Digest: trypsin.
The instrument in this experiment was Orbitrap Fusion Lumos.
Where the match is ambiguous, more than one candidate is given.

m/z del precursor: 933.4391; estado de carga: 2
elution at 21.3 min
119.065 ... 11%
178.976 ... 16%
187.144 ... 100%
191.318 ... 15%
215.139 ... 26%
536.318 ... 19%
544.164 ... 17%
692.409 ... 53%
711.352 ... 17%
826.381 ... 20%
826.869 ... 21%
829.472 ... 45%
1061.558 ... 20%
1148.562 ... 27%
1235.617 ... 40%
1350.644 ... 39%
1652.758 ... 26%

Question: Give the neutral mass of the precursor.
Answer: Taking the proton mass 1.00728 off the m/z and then multiplying by 2 gives 1864.864 Da.

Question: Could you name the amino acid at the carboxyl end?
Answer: Arginine, i.e. R.

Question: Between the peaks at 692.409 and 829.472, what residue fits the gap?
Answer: Delta = 137.063; match: histidine (H) (residue mass 137.059).

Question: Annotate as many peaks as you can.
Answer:
m/z 536.318: y4
m/z 692.409: y6 +GV
m/z 829.472: y7 +H
m/z 1061.558: y9 +TM
m/z 1235.617: y11 +SS
m/z 1350.644: y12 +D
m/z 711.352: y13^2+ +A
m/z 826.381: y15^2+ +DD
m/z 215.139: b2 +TI
m/z 187.144: a2

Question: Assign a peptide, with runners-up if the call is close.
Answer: TIDDADSSTMHGVTFLR (99%)

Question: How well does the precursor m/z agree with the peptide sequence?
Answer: Theoretical m/z 933.4385; mass error +0.6 ppm.

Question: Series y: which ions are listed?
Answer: y4, y6, y7, y9, y11, y12, y13 and y15.

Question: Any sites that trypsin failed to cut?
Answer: None were missed.